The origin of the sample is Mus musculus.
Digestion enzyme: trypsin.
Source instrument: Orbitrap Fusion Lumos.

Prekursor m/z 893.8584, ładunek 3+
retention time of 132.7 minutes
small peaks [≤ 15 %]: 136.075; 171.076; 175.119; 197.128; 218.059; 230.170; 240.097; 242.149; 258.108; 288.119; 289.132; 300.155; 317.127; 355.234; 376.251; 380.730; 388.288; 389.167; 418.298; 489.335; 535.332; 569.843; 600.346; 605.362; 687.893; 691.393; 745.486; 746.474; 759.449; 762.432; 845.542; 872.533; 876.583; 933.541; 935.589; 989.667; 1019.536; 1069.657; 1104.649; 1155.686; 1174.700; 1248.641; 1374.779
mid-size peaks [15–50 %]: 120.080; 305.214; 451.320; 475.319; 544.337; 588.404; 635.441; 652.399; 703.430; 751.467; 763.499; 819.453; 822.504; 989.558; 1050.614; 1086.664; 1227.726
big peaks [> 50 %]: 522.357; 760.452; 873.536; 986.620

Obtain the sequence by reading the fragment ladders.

Since the precursor at m/z 893.8584 has charge 3+, its neutral mass is 2678.553 Da.

From a start of water plus a proton (19.018), the y ions read from the C-terminal end:
y1 451.320: +432.302 = K(+304.21)
y2 522.357: +71.037 = A
y3 635.441: +113.084 = L/I
y4 763.499: +128.058 = Q
y5 876.583: +113.084 = L/I
y6 989.667: +113.084 = L/I
From the last y ion to the intact peptide (MH+): 1689.89 = an unread stretch

b ladder, read from the N-terminal end, beginning with a proton (1.007):
b1 376.251: +375.244 = A with the terminal +304.21
b2 475.319: +99.068 = V
b3 588.404: +113.085 = L/I
b4 703.430: +115.026 = D
b5 760.452: +57.022 = G
b6 873.536: +113.084 = L/I
b7 986.620: +113.084 = L/I
b9 1174.700: +188.080 = a gap consistent with G + M, or S + T
b11 1374.779: +200.079 = a gap consistent with A + E

From b 1374.779, y 989.667 and the neutral mass: 316.12 = a gap consistent with C(+57.02) + R

These steps get as far as [TMTpro]-AVLDGLL(188.080 Da)(200.079 Da)(316.12 Da)LLQLAK[TMTpro], leaving the gaps open. Leu and Ile weigh the same, so both are written L.

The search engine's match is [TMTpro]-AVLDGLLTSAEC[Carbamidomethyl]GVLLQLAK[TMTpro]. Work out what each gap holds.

188.080 = TS (calculated 188.080)
200.079 = AE (calculated 200.080)
316.12 = C[Carbamidomethyl]GV (calculated 316.121)
The peptide's calculated mass is 2678.554 Da.

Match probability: 0.99
Explained peaks: b6 (873.536), b7 (986.620), b5 (760.452), y2 (522.357), y1 (451.320), y3 (635.441), b4 (703.430), b10-H2O (1227.726), y4 (763.499), b2 (475.319), whole tag (305.214), b3 (588.404), y5 (876.583), b1 (376.251), a6 (845.542), int C[Carbamidomethyl]GV (317.127), y6 (989.667), y4-NH3 (746.474), b11 (1374.779), int LQ (242.149), b8-H2O (1069.657), int C[Carbamidomethyl]G (218.059), int LLQ (355.234), int SAE (288.119), y4-H2O (745.486), b9 (1174.700), int TSAE (389.167)
Apparently also in the isolation window: [TMTpro]-DLSAAGIGLLAAATQSLSMPASLGR [z=3] - y1 (175.119), y6 (600.346), b4 (691.393), b5 (762.432), b6 (819.453), b8 (989.558)